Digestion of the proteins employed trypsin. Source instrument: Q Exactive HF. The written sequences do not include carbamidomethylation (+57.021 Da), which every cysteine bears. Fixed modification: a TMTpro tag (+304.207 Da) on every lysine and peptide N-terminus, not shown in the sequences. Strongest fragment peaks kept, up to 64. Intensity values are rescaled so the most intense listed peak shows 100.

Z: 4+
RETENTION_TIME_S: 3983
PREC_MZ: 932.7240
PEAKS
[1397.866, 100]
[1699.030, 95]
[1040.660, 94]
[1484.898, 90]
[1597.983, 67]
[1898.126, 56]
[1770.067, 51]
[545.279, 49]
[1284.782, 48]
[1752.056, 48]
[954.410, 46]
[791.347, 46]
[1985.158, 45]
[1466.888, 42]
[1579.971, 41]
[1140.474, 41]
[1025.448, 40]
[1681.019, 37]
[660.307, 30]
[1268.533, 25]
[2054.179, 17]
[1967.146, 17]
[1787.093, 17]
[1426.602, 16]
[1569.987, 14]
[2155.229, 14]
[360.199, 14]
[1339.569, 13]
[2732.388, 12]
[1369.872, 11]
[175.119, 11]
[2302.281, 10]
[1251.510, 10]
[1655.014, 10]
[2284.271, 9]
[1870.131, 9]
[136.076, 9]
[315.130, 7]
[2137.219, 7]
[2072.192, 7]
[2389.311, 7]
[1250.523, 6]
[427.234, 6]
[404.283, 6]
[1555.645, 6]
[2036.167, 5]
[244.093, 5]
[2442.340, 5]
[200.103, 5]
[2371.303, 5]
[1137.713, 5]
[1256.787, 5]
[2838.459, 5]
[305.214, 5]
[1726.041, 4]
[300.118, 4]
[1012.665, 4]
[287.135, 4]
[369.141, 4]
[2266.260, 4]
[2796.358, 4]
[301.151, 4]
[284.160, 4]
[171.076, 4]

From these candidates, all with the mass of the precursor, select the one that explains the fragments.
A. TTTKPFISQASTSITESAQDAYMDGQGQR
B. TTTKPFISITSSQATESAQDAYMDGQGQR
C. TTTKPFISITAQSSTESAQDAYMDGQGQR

Result: C, TTTKPFISITAQSSTESAQDAYMDGQGQR. Per candidate, the matched b and y ions number 20 for A, 22 for B and 25 for C.

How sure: 99%
Marked peaks: 136.076 -> immonium Y, 175.119 -> y1, 200.103 -> internal AQ, 244.093 -> internal QD, 287.135 -> internal AQS, 301.151 -> internal TAQ, 305.214 -> cleaved tag, 315.130 -> internal AQD, 360.199 -> y3, 545.279 -> y5, 660.307 -> y6, 791.347 -> y7, 954.410 -> y8, 1012.665 -> a4, 1025.448 -> y9, 1040.660 -> b4, 1137.713 -> b5, 1140.474 -> y10, 1250.523 -> y11-H2O, 1251.510 -> y11-NH3, 1256.787 -> a6, 1268.533 -> y11, 1284.782 -> b6, 1339.569 -> y12, 1369.872 -> a7, 1397.866 -> b7, 1426.602 -> y13, 1466.888 -> b8-H2O, 1484.898 -> b8, 1555.645 -> y14, 1569.987 -> a9, 1579.971 -> b9-H2O, 1597.983 -> b9, 1681.019 -> b10-H2O, 1699.030 -> b10, 1752.056 -> b11-H2O, 1770.067 -> b11, 1870.131 -> a12, 1898.126 -> b12, 1967.146 -> b13-H2O, 1985.158 -> b13, 2054.179 -> b14-H2O, 2072.192 -> b14, 2155.229 -> b15-H2O, 2284.271 -> b16-H2O, 2302.281 -> b16, 2371.303 -> b17-H2O, 2389.311 -> b17, 2442.340 -> b18-H2O